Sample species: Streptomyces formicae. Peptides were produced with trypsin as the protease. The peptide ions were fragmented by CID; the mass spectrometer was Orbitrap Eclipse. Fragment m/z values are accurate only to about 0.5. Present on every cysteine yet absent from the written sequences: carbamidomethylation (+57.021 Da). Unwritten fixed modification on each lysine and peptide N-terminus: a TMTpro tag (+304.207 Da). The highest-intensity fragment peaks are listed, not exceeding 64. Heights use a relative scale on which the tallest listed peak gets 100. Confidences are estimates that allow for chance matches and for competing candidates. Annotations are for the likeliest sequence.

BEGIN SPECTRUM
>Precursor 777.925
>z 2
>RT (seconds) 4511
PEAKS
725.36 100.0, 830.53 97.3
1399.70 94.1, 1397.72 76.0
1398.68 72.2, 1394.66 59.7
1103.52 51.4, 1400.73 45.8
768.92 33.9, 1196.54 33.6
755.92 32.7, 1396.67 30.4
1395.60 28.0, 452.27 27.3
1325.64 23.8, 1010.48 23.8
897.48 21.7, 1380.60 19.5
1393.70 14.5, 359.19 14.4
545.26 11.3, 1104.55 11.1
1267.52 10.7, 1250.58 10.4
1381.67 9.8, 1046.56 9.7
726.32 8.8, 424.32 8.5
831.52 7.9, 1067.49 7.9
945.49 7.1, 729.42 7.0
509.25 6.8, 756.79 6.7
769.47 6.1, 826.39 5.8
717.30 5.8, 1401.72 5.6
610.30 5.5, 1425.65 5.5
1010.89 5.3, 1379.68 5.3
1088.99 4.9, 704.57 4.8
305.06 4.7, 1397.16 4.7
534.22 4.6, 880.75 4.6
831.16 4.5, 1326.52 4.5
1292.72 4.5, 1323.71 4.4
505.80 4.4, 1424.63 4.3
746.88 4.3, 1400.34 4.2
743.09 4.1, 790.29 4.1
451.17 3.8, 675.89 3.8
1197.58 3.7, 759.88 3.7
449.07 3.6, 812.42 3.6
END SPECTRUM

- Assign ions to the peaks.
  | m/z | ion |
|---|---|
| 359.19 | y3 |
| 424.32 | a1 |
| 452.27 | b1 |
| 509.25 | b2 |
| 545.26 | y5 |
| 610.30 | b3 |
| 725.36 | b4 |
| 726.32 | b4 13C |
| 729.42 | y7 |
| 768.92 | parent-H2O++ |
| 812.42 | y8-H2O |
| 826.39 | b5 |
| 830.53 | y8 |
| 897.48 | b6 |
| 945.49 | y9 |
| 1010.48 | b7 |
| 1046.56 | y10 |
| 1067.49 | b8 |
| 1103.52 | y11 |
| 1104.55 | y11 13C |
| 1196.54 | b9 |
| 1197.58 | b9 13C |
| 1250.58 | b10-NH3 |
| 1267.52 | b10 |
| 1380.60 | b11 |
| 1381.67 | b11 13C |

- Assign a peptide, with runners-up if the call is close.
  FGTDTAIGEALR
Assignment confidence: 99%